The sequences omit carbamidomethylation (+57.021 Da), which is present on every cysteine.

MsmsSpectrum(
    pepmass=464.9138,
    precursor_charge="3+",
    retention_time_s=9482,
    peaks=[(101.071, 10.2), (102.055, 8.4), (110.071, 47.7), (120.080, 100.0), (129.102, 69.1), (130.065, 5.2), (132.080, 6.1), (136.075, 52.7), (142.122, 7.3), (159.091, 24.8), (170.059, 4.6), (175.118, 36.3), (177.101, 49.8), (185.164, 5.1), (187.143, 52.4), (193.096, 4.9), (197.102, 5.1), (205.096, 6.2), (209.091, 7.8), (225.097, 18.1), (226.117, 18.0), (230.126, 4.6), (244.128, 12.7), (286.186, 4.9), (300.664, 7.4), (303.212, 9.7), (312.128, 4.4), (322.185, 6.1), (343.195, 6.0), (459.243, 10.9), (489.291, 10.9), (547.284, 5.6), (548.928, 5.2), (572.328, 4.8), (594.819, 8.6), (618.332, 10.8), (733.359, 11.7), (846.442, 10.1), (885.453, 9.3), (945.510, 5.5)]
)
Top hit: GFDKVIDEWKR - 99%
Elemental formula: C64H97N17O18
Calculated mass: 1391.7197 Da
Explained intensity: 48%
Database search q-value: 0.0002
Residues the ladder does not order: G1-F2, D3-K4
Peak identities: 175.12 -> y1 +R, 303.21 -> y2 +K, 489.29 -> y3 +W, 618.33 -> y4 +E, 733.36 -> y5 +D, 846.44 -> y6 +I, 945.51 -> y7 +V, 594.82 -> y9 2+ +DK, 205.10 -> b2 +GF, 547.28 -> b5 +DKV, 286.19 -> y2-NH3, 300.66 -> y4-H2O 2+, 177.10 -> a2, 244.13 -> internal-DK, 343.20 -> internal-DKV, 102.06 -> imm(E), 120.08 -> imm(F), 159.09 -> imm(W)

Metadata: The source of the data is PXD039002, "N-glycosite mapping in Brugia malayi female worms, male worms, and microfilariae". Sample source (organism): Brugia malayi. The sample: material: whole worms; time: adult male; treatment: PNGase F deglycosylation in 18O water; extract: total tryptic peptides (no enrichment). Enzymatic digestion was performed using trypsin. The instrument in this experiment was Q Exactive.